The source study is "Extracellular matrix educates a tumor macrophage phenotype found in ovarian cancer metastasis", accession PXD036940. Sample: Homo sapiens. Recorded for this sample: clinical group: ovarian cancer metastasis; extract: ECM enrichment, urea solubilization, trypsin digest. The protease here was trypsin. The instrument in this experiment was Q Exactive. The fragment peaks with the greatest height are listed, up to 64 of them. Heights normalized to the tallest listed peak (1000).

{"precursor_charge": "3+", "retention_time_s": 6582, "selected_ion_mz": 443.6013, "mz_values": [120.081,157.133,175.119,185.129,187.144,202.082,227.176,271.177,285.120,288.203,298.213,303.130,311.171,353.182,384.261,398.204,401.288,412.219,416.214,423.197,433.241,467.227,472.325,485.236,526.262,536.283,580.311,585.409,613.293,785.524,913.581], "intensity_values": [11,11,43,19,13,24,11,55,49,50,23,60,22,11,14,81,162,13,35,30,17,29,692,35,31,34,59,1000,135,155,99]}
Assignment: SNTIQSIIAIIR
Confidence in the match: 0.99
Other contenders: none in contention
Elemental formula: C58H105N17O18
Theoretical neutral mass: 1327.7823 Da
Intensity explained: 91%
Observed mass: 1327.782 Da
Specificity: one end was not made by the enzyme
Residues the ladder does not order: S1-N2, S6-I7
Fragment annotation: 157.13 (int IA-CO), 175.12 (y1), 185.13 (int IA), 202.08 (b2), 227.18 (int II), 271.18 (y2-NH3), 285.12 (b3-H2O), 288.20 (y2), 298.21 (int IIA), 303.13 (b3), 384.26 (y3-NH3), 398.20 (b4-H2O), 401.29 (y3), 416.21 (b4), 472.33 (y4), 526.26 (b5-H2O), 585.41 (y5), 613.29 (b6-H2O), 785.52 (y7), 913.58 (y8)